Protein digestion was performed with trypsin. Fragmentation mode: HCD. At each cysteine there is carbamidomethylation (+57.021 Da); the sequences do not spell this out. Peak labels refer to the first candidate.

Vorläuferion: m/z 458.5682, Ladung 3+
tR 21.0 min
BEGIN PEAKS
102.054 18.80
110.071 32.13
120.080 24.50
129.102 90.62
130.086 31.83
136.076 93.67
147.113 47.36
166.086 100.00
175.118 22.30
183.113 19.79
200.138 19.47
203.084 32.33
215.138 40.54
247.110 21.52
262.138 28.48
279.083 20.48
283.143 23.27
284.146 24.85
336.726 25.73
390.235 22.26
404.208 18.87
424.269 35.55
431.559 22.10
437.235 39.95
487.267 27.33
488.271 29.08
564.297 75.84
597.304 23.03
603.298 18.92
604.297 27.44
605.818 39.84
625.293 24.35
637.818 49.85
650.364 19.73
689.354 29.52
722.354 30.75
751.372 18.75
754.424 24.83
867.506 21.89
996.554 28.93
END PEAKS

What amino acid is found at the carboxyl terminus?
That is lysine (K).

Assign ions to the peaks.
immonium E (102.054) | immonium H (110.071) | y1-18 (129.102) | y1-17 (130.086) | y1 (147.113) | b2-64 (183.113) | b2 (247.110) | y2 (262.138) | y3 (390.235) | p-64^3 (437.235) | y9^2 (564.297) | y10-64^2 (605.818) | y10^2 (637.818) | y6 (754.424) | y7 (867.506) | y8 (996.554)

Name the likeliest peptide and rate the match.
VM[Oxidation]MELNHLKDK
Assignment confidence: secure, 99%

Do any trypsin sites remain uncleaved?
Missed sites: 1, after K9.

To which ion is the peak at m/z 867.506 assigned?
What appears at m/z 867.506 is y7, namely the last 7 residues (LNHLKDK), charge 1+.

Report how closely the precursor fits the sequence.
That is an error of -1.1 ppm, since the calculated m/z is 458.5687.

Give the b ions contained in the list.
b2.